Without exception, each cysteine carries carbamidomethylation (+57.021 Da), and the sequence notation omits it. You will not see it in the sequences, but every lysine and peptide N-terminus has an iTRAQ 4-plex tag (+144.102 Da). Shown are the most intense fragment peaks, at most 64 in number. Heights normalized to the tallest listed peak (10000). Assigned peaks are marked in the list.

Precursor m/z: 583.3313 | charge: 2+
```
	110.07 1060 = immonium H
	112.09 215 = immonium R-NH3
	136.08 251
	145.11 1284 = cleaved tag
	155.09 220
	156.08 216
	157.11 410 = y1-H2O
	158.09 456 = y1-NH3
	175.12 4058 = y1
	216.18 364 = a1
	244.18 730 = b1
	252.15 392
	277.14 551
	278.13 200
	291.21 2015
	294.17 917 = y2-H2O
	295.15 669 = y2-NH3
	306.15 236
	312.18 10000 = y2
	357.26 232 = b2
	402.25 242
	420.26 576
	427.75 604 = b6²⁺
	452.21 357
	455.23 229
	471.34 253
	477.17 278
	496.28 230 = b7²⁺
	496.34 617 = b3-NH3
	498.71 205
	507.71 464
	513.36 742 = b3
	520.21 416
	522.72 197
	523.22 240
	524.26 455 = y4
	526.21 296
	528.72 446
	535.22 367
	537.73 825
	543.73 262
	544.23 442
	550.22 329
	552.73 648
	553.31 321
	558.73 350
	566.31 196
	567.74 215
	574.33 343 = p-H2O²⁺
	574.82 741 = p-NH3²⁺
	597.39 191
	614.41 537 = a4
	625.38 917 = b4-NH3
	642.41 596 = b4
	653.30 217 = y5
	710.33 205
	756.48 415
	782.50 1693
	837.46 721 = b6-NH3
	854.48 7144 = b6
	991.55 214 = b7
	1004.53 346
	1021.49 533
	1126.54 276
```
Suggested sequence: VIREPDHR
Confidence: 0.99
Alternatives: none
Formula: C47[13C]3H84N17[15N]O14
Calculated mass: 1164.6485 Da
Precursor mass error: -0.4 ppm
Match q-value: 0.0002
From protein: Probable inactive ribonuclease-like protein 12 (Rnase12, Q5GAM8)
Position in protein: 52-59
Neutral mass: 1164.648 Da
Order not fixed by the main ion series: P5-D6

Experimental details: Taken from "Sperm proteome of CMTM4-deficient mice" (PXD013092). Organism(s): Mus musculus. Sample conditions: material: sperm; itraq mix: Cmtm4 knockout and wild type. Digestion: trypsin. The data come from Q Exactive.